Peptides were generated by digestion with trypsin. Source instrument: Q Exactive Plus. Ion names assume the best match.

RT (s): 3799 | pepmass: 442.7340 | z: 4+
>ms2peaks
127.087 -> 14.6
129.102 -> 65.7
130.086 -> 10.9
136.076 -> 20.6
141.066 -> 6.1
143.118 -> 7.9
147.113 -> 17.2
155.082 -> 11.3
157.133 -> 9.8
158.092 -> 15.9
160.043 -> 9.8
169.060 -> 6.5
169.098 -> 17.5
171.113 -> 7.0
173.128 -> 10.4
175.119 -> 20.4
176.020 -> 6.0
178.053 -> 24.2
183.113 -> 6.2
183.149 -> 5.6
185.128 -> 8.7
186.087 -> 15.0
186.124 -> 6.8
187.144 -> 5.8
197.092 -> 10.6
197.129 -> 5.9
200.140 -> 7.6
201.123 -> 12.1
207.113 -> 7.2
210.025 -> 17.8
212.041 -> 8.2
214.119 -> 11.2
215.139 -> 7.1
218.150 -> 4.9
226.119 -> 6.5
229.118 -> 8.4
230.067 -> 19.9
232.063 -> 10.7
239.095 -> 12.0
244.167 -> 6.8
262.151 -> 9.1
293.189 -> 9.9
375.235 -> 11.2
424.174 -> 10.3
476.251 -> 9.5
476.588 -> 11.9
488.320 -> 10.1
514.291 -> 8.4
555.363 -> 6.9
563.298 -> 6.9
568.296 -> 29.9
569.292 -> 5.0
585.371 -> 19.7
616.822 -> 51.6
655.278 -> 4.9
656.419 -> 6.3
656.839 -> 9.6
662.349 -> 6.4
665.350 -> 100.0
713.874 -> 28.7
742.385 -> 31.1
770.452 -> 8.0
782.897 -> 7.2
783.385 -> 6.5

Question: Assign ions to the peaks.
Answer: 158.092 -> y_1-NH3; 175.119 -> y_1; 186.124 -> a_2; 197.092 -> b_2-NH3; 214.119 -> b_2; 226.119 -> AGP internal; 262.151 -> y_2; 476.251 -> y_12^3+; 476.588 -> y_12^3+ isotope; 568.296 -> y_9^2+; 616.822 -> y_10^2+; 656.839 -> y_11-NH3^2+; 665.350 -> y_11^2+; 713.874 -> y_12^2+; 742.385 -> y_13^2+

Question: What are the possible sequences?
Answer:
#1 VNAGPPPPKREESFSR: 99%

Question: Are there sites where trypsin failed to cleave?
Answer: Cleavage was missed after K9 and R10, for a total of 2.

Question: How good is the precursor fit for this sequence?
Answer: Using the theoretical m/z of 442.7339, one obtains an error of +0.3 ppm.

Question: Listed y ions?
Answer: y1, y2, y9, y10, y11, y12 and y13.

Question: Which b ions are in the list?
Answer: b2.